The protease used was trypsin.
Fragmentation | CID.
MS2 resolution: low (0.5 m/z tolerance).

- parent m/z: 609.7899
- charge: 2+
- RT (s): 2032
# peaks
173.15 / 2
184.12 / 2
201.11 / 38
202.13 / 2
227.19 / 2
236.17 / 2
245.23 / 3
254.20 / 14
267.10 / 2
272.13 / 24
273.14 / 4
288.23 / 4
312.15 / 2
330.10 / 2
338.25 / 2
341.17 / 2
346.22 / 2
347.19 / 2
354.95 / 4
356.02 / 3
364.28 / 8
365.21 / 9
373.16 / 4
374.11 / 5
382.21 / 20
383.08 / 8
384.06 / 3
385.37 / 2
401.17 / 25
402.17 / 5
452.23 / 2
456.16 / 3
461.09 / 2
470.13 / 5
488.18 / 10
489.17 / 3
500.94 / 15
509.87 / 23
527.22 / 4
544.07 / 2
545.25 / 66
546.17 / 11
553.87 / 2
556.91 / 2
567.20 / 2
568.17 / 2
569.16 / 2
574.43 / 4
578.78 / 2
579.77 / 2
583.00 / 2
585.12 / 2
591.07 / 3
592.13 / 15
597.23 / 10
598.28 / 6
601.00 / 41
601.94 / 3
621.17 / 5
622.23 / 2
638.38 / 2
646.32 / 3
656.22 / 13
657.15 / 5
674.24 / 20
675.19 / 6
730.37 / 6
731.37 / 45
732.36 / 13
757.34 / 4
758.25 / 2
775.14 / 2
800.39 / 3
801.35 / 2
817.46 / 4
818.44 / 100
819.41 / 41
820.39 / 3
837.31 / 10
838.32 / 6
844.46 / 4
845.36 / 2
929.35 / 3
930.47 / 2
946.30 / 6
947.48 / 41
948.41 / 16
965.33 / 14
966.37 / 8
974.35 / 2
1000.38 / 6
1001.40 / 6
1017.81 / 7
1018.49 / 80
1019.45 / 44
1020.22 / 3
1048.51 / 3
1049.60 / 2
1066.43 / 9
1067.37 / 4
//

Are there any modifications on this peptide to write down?
Yes: a heavy SILAC label on K10.

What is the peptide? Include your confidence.
* AEAESWYQTK(+6) - 99%

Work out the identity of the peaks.
- y2, 254.20
- y3, 382.21
- y4, 545.25
- y5, 731.37
- y6, 818.44
- y7, 947.48
- y8, 1018.49
- y8^2+, 509.87
- b2, 201.11
- b3, 272.13
- b4, 401.17
- b5, 488.18
- b6, 674.24
- b7, 837.31
- b8, 965.33
- b9, 1066.43
- y3-H2O, 364.28
- y3-NH3, 365.21
- y6-H2O, 800.39
- y7-H2O, 929.35
- y8-H2O, 1000.38
- y8-H2O^2+, 500.94
- b5-H2O, 470.13
- b6-H2O, 656.22
- b9-H2O, 1048.51
- a2, 173.15
- a4, 373.16
- a6, 646.32
- p-H2O^2+, 601.00
- b4 isotope, 402.17
- b5 isotope, 489.17
- y4 isotope, 546.17
- b6-H2O isotope, 657.15
- b6 isotope, 675.19
- y5 isotope, 732.36
- y6 isotope, 819.41
- b7 isotope, 838.32
- b8 isotope, 966.37
- y8 isotope, 1019.45
- b9-H2O isotope, 1049.60
- b9 isotope, 1067.37

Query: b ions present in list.
b2, b3, b4, b5, b6, b7, b8 and b9.